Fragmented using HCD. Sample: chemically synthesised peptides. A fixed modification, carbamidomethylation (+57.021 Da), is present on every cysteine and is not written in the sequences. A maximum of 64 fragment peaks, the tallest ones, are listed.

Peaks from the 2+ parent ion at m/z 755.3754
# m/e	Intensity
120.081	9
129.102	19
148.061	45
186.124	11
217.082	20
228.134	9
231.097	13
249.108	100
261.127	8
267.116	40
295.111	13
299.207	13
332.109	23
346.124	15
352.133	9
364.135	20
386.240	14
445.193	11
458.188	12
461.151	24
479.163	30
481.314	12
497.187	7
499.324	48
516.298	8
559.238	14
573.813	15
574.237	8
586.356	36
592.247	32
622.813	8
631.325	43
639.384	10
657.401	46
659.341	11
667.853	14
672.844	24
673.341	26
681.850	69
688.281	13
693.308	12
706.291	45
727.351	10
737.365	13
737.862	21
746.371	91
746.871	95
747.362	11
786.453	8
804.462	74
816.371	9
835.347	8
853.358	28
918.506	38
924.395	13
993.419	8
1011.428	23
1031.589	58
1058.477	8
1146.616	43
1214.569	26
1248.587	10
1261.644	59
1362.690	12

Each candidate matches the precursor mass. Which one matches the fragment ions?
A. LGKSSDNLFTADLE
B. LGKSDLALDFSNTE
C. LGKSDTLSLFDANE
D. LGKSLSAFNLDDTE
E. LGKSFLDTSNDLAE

(D)

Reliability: almost certain
Fragment assignments:
| m/z | ion |
|---|---|
| 120.081 | Imm-F |
| 148.061 | y1 |
| 186.124 | int GK |
| 217.082 | int DT |
| 228.134 | int NL |
| 231.097 | y2-H2O |
| 249.108 | y2 |
| 299.207 | b3 |
| 332.109 | int DDT |
| 346.124 | y3-H2O |
| 364.135 | y3 |
| 386.240 | b4 |
| 445.193 | int LDDT |
| 458.188 | int NLDD |
| 461.151 | y4-H2O |
| 479.163 | y4 |
| 481.314 | b5-H2O |
| 499.324 | b5 |
| 516.298 | b10^2+ |
| 573.813 | b11^2+ |
| 574.237 | y5-H2O |
| 586.356 | b6 |
| 592.247 | y5 |
| 622.813 | b12-NH3^2+ |
| 631.325 | b12^2+ |
| 639.384 | b7-H2O |
| 672.844 | b13-H2O^2+ |
| 673.341 | b13-NH3^2+ |
| 681.850 | b13^2+ |
| 688.281 | y6-H2O |
| 706.291 | y6 |
| 746.371 | p-H2O^2+ |
| 746.871 | p-H2O^2+ 13C |
| 786.453 | b8-H2O |
| 804.462 | b8 |
| 835.347 | y7-H2O |
| 853.358 | y7 |
| 918.506 | b9 |
| 924.395 | y8 |
| 993.419 | y9-H2O |
| 1011.428 | y9 |
| 1031.589 | b10 |
| 1146.616 | b11 |
| 1261.644 | b12 |
| 1362.690 | b13 |